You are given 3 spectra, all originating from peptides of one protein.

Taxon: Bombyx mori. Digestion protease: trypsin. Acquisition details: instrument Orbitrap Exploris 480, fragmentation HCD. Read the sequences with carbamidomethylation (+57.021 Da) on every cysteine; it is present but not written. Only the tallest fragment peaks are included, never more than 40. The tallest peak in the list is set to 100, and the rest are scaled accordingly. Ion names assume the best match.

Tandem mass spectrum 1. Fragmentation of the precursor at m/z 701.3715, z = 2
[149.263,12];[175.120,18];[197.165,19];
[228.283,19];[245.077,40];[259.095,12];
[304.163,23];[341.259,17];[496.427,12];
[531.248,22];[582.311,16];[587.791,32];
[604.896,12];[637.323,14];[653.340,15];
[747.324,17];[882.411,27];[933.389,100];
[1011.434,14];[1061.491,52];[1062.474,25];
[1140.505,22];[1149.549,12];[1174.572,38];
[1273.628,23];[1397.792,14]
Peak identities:
| m/z | ion |
|---|---|
| 175.120 | y1+ |
| 304.163 | y2+ |
| 747.324 | y6+ |
| 933.389 | y8+ |
| 1061.491 | y9+ |
| 531.248 | y9++ |
| 1174.572 | y10+ |
| 587.791 | y10++ |
| 1273.628 | y11+ |
| 637.323 | y11++ |
| 341.259 | b3+ |
| 259.095 | internal EE |
Peptide: KVLKGEANEEER
Match probability: 0.99

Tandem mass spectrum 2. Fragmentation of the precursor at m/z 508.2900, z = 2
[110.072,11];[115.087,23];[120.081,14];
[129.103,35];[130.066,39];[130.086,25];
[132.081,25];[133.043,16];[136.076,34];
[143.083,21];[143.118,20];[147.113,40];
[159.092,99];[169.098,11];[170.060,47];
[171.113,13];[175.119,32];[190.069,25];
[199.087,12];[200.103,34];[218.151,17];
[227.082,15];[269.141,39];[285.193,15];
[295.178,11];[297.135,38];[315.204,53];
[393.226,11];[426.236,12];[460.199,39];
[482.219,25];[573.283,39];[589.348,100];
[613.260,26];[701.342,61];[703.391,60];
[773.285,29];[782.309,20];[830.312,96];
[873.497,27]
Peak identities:
| m/z | ion |
|---|---|
| 175.119 | y1+ |
| 393.226 | y3+ |
| 589.348 | y5+ |
| 295.178 | y5++ |
| 703.391 | y6+ |
| 873.497 | y8+ |
| 143.083 | b2+ |
| 200.103 | b3+ |
| 115.087 | a2+ |
| 120.081 | immonium F |
Peptide: AAGLNPVFAR
Match probability: 0.99

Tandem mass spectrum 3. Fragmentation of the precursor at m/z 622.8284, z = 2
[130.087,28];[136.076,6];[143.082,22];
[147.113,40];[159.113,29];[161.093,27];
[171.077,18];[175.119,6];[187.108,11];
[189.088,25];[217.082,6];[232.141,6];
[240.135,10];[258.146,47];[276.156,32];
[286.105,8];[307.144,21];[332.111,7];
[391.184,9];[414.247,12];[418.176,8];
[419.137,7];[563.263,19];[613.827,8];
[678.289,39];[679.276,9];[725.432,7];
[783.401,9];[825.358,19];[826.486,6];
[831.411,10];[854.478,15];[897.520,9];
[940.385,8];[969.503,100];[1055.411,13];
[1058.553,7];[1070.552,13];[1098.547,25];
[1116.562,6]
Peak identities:
| m/z | ion |
|---|---|
| 147.113 | y1+ |
| 276.156 | y2+ |
| 391.184 | y3+ |
| 831.411 | y7+ |
| 1058.553 | y9+ |
| 187.108 | b2+ |
| 258.146 | b3+ |
| 414.247 | b4+ |
| 725.432 | b7+ |
| 854.478 | b8+ |
| 969.503 | b9+ |
| 1098.547 | b10+ |
| 130.087 | y1-NH3+ |
| 240.135 | b3-H2O+ |
| 159.113 | a2+ |
| 826.486 | a8+ |
| 1070.552 | a10+ |
| 613.827 | precursor-H2O++ |
Peptide: SVARPITEDEK
Match probability: 0.99

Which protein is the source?
60S ribosomal protein L13 (RpL13, Q5UAS6).

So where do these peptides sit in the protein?
AAGLNPVFAR (82-91), KVLKGEANEEER (131-142), SVARPITEDEK (162-172).

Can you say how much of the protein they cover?
Residues covered: 33; residues in the protein: 220; coverage: 15%.